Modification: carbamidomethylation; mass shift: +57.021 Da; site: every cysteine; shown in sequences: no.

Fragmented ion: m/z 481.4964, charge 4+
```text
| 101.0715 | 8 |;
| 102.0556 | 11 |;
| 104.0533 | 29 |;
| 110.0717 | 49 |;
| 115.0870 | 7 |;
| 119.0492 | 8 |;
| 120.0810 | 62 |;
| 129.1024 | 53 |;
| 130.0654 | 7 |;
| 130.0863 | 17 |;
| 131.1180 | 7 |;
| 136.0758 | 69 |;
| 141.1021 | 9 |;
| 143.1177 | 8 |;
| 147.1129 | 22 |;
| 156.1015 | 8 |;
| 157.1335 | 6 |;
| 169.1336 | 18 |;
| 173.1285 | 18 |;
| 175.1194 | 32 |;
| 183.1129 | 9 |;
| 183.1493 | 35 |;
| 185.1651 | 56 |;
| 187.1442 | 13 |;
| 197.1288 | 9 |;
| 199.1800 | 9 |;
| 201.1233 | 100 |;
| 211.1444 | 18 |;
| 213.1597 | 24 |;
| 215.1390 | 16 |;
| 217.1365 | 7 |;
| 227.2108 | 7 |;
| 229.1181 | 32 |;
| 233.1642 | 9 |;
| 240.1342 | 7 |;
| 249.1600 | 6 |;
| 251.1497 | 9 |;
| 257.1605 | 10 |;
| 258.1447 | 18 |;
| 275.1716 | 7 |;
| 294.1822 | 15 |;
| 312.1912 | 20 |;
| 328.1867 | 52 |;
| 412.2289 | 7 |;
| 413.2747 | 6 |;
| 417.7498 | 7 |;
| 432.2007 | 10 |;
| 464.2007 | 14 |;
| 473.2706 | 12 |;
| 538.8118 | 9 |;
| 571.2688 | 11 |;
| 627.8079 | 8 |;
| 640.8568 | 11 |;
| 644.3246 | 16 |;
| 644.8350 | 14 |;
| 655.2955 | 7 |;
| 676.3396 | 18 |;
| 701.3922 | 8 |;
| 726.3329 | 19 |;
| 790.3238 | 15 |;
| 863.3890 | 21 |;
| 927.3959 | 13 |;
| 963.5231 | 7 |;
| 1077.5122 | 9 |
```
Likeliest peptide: VLDIMPLTLHACM(+15.99)HQK
Confidence: almost certain, 99%
Alternative assignments: none
Calculated mass: 1921.9576 Da
Bond coverage: 9 of 15
Protein's organism: Homo sapiens
Order not fixed by the main ion series: V1-L2, I4-M5, T8-L9, H10-M13
Ions assigned: 185.1651 is a(2), 129.1024 is y(1)-H2O, 328.1867 is b(3), 110.0717 is immonium H, 104.0533 is immonium M, 213.1597 is b(2), 147.1129 is y(1), 863.3890 is y(7)-CH4SO, 312.1912 is internal PLT, 726.3329 is y(6)-CH4SO, 676.3396 is y(11)++, 258.1447 is y(2)-NH3, 130.0863 is y(1)-NH3, 294.1822 is internal PLT-H2O, 464.2007 is y(7)++, 927.3959 is y(7), 571.2688 is y(9)++, 432.2007 is y(7)-CH4SO++, 257.1605 is y(2)-H2O, 101.0715 is immonium Q, 627.8079 is y(10)++, 655.2955 is y(5)-CH4SO, 275.1716 is y(2), 412.2289 is y(3)

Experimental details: Source species: Homo sapiens. Proteins were subjected to digestion with trypsin. Fragmentation by HCD.